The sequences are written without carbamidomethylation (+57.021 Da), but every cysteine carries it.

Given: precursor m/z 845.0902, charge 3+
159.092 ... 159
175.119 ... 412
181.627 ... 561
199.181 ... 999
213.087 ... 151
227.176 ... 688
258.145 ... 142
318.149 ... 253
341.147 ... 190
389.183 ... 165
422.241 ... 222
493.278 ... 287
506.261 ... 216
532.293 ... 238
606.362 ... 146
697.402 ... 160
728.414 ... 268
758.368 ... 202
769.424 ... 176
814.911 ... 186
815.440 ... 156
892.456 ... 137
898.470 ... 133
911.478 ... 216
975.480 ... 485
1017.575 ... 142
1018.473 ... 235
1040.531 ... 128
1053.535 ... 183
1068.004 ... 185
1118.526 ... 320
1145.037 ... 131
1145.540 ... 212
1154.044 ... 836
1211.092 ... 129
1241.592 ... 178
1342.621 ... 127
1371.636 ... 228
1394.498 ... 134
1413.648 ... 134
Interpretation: LLATVDLEHQAEEDAEYLAFQK (0.99)
Chemical formula: C113H173N27O39; Mass error: +4.1 ppm; Bonds covered: 11 of 21; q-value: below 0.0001; Protein match: Zinc finger CCCH-type with G patch domain-containing protein (Zgpat, A0A8C2QFX0); Protein positions: 62-83; Observed mass: 2532.249 Da; Order not shown by the fragments: D6-Q10, E12-A15, F20-K22
Fragment ions: 199.181 (a2); 227.176 (b2); 258.145 (y2-NH3); 422.241 (y3); 493.278 (y4); 606.362 (y5); 769.424 (y6); 898.470 (y7); 1018.473 (y17++); 1068.004 (y18++); 1118.526 (y19++); 1145.037 (y20-H2O++); 1145.540 (y20-NH3++); 1154.044 (y20++); 1342.621 (y11); 1413.648 (y12)

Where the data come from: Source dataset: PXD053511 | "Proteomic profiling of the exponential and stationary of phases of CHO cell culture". Organism: Cricetulus griseus. Conditions of this sample: strain: CHO-K1GS (non-antibody producing); material: cell pellet; medium: CD FortiCHO with 4 mM L-glutamine; treatment: cycloheximide before harvest; dose: 100 µg/ml for 5 min; time: 96 h (exponential phase). Proteolysis was carried out with trypsin. Peptides were fragmented with HCD and the spectra were recorded on Orbitrap Eclipse.